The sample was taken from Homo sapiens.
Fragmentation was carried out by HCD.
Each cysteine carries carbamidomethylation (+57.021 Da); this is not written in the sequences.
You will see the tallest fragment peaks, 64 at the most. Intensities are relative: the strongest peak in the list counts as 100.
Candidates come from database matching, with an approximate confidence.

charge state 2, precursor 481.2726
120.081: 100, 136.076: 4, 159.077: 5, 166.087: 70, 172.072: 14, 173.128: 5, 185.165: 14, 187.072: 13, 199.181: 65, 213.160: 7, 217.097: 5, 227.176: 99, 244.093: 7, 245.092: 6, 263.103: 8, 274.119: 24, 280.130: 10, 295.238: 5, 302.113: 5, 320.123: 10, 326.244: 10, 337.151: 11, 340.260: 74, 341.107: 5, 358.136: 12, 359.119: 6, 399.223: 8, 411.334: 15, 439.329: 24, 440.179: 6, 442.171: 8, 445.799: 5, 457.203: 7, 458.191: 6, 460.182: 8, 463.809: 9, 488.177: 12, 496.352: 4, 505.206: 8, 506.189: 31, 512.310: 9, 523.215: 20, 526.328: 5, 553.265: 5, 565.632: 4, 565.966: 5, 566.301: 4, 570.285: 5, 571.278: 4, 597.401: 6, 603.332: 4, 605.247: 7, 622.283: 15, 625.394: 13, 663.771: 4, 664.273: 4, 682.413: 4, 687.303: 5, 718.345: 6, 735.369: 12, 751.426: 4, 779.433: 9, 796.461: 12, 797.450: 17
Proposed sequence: LLLVGEGNF
Reliability: high
Theoretical neutral mass: 960.5280 Da; Precursor mass error: +2.7 ppm; Explained intensity: 78%; Protein: Ferredoxin-fold anticodon-binding domain-containing protein 1 (FDXACB1, Q9BRP7); Position in protein: 6-14; Species: Homo sapiens; Measured neutral mass: 960.531 Da
Labelled peaks:
120.081: 100 imm. F, 136.076: 4 ?, 159.077: 5 internal-GE-CO, 166.087: 70 y1, 172.072: 14 internal-GN, 173.128: 5 ?, 185.165: 14 internal-LV-CO, 187.072: 13 internal-GE, 199.181: 65 a2, 213.160: 7 internal-LV, 217.097: 5 ?, 227.176: 99 b2, 244.093: 7 internal-GEG, 245.092: 6 ?, 263.103: 8 y2-NH3, 274.119: 24 ?, 280.130: 10 y2, 295.238: 5 ?, 302.113: 5 ?, 320.123: 10 y3-NH3, 326.244: 10 internal-LLV, 337.151: 11 y3, 340.260: 74 b3, 341.107: 5 ?, 358.136: 12 internal-GEGN, 359.119: 6 ?, 399.223: 8 internal-LVGE, 411.334: 15 a4, 439.329: 24 b4, 440.179: 6 ?, 442.171: 8 ?, 445.799: 5 ?, 457.203: 7 ?, 458.191: 6 ?, 460.182: 8 ?, 463.809: 9 ?, 488.177: 12 ?, 496.352: 4 b5, 505.206: 8 y5-H2O, 506.189: 31 y5-NH3, 512.310: 9 ?, 523.215: 20 y5, 526.328: 5 ?, 553.265: 5 ?, 565.632: 4 ?, 565.966: 5 ?, 566.301: 4 ?, 570.285: 5 ?, 571.278: 4 ?, 597.401: 6 a6, 603.332: 4 ?, 605.247: 7 ?, 622.283: 15 y6, 625.394: 13 b6, 663.771: 4 ?, 664.273: 4 ?, 682.413: 4 b7, 687.303: 5 ?, 718.345: 6 y7-NH3, 735.369: 12 y7, 751.426: 4 ?, 779.433: 9 b8-NH3, 796.461: 12 b8, 797.450: 17 ?